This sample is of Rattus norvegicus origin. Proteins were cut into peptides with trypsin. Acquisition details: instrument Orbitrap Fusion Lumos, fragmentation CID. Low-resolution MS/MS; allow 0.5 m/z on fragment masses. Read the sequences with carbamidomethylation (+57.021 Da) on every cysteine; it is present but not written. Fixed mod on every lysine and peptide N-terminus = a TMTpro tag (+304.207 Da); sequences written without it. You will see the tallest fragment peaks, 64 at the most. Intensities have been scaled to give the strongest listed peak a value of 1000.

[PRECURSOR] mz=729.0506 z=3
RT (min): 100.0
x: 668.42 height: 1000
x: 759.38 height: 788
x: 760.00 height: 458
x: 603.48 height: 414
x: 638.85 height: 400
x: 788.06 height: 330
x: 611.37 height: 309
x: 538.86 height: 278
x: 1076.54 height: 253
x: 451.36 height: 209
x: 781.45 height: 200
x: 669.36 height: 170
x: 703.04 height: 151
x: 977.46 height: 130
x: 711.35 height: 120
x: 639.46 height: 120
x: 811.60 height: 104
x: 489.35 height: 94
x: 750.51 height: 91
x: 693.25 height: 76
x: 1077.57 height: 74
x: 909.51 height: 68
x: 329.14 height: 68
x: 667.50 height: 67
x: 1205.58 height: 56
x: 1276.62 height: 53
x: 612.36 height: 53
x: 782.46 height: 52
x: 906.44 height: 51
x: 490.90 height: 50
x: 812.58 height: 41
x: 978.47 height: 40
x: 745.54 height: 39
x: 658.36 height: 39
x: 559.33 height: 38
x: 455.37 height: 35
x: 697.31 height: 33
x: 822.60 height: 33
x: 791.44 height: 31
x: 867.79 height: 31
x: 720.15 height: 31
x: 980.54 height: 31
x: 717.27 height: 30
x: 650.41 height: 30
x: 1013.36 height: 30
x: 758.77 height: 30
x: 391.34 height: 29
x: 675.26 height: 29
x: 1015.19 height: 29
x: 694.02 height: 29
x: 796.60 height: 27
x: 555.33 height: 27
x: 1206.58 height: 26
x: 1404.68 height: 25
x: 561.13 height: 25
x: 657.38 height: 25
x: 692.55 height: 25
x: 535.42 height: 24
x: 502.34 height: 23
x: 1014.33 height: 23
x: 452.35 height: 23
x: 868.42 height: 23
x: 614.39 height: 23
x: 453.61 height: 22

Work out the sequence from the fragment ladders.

Precursor: m/z 729.0506; charge: 3+; neutral mass: 2184.130 Da.

The y-ion series, read from the C-terminus, with a start of 19.018 (water plus a proton):
y1 451.36: +432.34 = K(+304.21)
y2 611.37: +160.01 = C(+57.02)
y3 668.42: +57.05 = G
y4 781.45: +113.03 = L/I
y5 909.51: +128.06 = Q
y6 980.54: +71.03 = A
Difference between MH+ and the last y ion: 1204.60 = residues left unassigned

b series from the N-terminal end, starting value H+ (1.007):
b ion 791.44: +790.43 = residues left unassigned
b ion 906.44: +115.00 = D
b ion 977.46: +71.02 = A
b ion 1076.54: +99.08 = V
b ion 1205.58: +129.04 = E
b ion 1276.62: +71.04 = A
b ion 1404.68: +128.06 = Q

These singly charged ions give only part of the sequence: (790.43 Da)DAVEAQLGCK. L stands for leucine or isoleucine, which have the same mass.

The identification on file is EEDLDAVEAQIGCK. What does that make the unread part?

Gap 790.43 -> (tmtpro)-EEDL (790.403)
Peptide mass: 2184.123 Da (calculated).

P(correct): 99%
Marked peaks:
451.36	y1+
611.37	y2+
668.42	y3+
781.45	y4+
391.34	y4++
909.51	y5+
455.37	y5++
980.54	y6+
490.90	y6++
555.33	y7++
791.44	b4+
906.44	b5+
977.46	b6+
489.35	b6++
1076.54	b7+
538.86	b7++
1205.58	b8+
603.48	b8++
1276.62	b9+
638.85	b9++
1404.68	b10+
703.04	b10++
759.38	b11++
788.06	b12++
750.51	b11-H2O++
452.35	y1+ isotope
612.36	y2+ isotope
669.36	y3+ isotope
782.46	y4+ isotope
978.47	b6+ isotope
1077.57	b7+ isotope
1206.58	b8+ isotope